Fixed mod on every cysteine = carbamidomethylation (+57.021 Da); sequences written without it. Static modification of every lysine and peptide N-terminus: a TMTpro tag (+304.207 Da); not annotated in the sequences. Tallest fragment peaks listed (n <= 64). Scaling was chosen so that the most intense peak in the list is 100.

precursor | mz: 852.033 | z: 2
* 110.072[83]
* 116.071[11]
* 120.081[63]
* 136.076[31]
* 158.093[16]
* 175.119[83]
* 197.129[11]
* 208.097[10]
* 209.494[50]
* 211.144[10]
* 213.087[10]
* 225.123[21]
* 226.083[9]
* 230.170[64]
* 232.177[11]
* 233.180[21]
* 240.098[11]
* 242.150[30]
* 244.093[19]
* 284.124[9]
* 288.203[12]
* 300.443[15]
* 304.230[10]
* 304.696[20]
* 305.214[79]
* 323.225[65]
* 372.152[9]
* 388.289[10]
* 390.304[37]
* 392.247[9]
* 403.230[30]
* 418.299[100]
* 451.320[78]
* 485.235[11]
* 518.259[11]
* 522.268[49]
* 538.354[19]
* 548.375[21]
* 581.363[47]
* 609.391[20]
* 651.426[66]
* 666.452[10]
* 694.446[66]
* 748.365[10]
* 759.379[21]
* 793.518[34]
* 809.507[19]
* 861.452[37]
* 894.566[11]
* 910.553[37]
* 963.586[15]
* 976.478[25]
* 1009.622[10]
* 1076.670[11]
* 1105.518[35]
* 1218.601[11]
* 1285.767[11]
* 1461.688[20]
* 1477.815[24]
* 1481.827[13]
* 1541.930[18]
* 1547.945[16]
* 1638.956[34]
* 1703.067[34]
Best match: IYLVTSLASK (99%)
Mods: only the fixed ones | Share of listed intensity explained: 37% | From protein: Exportin-2 (CSE1L, P55060) | Residues: 431-440 | Species: Homo sapiens | Precursor neutral mass: 1702.051 Da | Cleavage: one end was not made by the enzyme
Assigned peaks:
* 110.072[83] none
* 116.071[11] none
* 120.081[63] none
* 136.076[31] Imm-Y
* 158.093[16] none
* 175.119[83] none
* 197.129[11] none
* 208.097[10] none
* 209.494[50] none
* 211.144[10] none
* 213.087[10] none
* 225.123[21] none
* 226.083[9] none
* 230.170[64] none
* 232.177[11] none
* 233.180[21] none
* 240.098[11] none
* 242.150[30] none
* 244.093[19] none
* 284.124[9] none
* 288.203[12] none
* 300.443[15] none
* 304.230[10] none
* 304.696[20] none
* 305.214[79] whole tag
* 323.225[65] none
* 372.152[9] none
* 388.289[10] none
* 390.304[37] a1+
* 392.247[9] none
* 403.230[30] none
* 418.299[100] b1+
* 451.320[78] y1+
* 485.235[11] none
* 518.259[11] none
* 522.268[49] none
* 538.354[19] y2+
* 548.375[21] none
* 581.363[47] b2+
* 609.391[20] y3+
* 651.426[66] none
* 666.452[10] a3+
* 694.446[66] b3+
* 748.365[10] none
* 759.379[21] none
* 793.518[34] b4+
* 809.507[19] y5+
* 861.452[37] none
* 894.566[11] b5+
* 910.553[37] y6+
* 963.586[15] b6-H2O+
* 976.478[25] none
* 1009.622[10] y7+
* 1076.670[11] b7-H2O+
* 1105.518[35] none
* 1218.601[11] none
* 1285.767[11] y9+
* 1461.688[20] none
* 1477.815[24] none
* 1481.827[13] none
* 1541.930[18] none
* 1547.945[16] none
* 1638.956[34] none
* 1703.067[34] p+

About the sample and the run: In terms of species, the sample is from Homo sapiens. The study seeks molecular signatures of myocardial recovery (reverse remodeling) after left ventricular assist device support in heart failure. Paired pre- and post-LVAD myocardial samples from responders and non-responders, plus non-failing control hearts, were profiled by RNA-seq and TMT proteomics and phosphoproteomics, with follow-up in rodent cardiomyocytes and engineered heart tissues. The protease here was trypsin. Measurements were performed with Q Exactive HF-X as the instrument. These are deconvoluted peaks, so an ion of higher charge, the precursor included, can appear at its 1+ m/z.